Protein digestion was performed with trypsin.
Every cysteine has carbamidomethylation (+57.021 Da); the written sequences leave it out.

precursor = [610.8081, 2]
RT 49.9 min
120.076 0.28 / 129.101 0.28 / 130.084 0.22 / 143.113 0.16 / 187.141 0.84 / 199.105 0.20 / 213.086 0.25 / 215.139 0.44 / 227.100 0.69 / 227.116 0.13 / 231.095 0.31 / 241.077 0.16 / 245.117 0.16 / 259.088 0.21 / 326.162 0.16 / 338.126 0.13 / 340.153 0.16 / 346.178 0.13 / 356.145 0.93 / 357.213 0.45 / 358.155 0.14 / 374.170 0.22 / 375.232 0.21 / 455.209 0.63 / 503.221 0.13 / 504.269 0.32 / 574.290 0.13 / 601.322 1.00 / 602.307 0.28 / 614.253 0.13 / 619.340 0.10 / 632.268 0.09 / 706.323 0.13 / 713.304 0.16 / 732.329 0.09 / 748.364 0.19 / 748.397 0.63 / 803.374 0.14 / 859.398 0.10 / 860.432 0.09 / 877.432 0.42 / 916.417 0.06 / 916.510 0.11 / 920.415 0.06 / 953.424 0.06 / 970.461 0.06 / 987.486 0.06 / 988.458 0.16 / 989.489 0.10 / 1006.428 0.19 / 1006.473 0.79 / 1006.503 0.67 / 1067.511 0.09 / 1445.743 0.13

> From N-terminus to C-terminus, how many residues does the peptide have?
10 residues.

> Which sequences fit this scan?
TLEEFPEEVK
Estimated probability: 0.99

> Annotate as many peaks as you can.
187.141 -> a2; 215.139 -> b2; 356.145 -> internal PEE; 357.213 -> y3-H2O; 374.170 -> internal EFP; 455.209 -> b4-H2O; 504.269 -> y4; 601.322 -> y5; 748.397 -> y6; 877.432 -> y7; 988.458 -> y8-H2O; 1006.473 -> y8